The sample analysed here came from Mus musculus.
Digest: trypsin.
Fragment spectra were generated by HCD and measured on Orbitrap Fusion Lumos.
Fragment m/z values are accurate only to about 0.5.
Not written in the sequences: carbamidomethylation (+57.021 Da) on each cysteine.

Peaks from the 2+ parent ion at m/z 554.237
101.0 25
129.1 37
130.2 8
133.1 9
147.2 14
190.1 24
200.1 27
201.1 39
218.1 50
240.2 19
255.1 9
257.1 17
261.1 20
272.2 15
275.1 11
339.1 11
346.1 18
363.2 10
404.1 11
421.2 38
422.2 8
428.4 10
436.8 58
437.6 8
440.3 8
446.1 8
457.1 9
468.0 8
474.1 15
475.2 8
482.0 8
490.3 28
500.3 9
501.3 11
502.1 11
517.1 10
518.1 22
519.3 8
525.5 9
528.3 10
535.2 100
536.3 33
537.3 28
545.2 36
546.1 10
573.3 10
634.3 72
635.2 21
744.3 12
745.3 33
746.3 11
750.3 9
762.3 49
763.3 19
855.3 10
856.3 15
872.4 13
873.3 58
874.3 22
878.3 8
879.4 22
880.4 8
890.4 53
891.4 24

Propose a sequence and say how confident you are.
GCQQVNCNK (almost certain)

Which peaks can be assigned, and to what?
y1-H2O+: 129.1
y1+: 147.2
a2+: 190.1
b2+: 218.1
y2+: 261.1
b3+: 346.1
y3-NH3+: 404.1
y3+: 421.2
y3+ 13C: 422.2
a4+: 446.1
b4-NH3+: 457.1
b4+: 474.1
y4-NH3+: 518.1
y4-NH3+ 13C: 519.3
y4+: 535.2
y4+ 13C: 536.3
parent-H2O++: 545.2
b5+: 573.3
y5+: 634.3
y5+ 13C: 635.2
y6-NH3+: 745.3
y6-NH3+ 13C: 746.3
y6+: 762.3
y6+ 13C: 763.3
y7-NH3+: 873.3
y7-NH3+ 13C: 874.3
y7+: 890.4
y7+ 13C: 891.4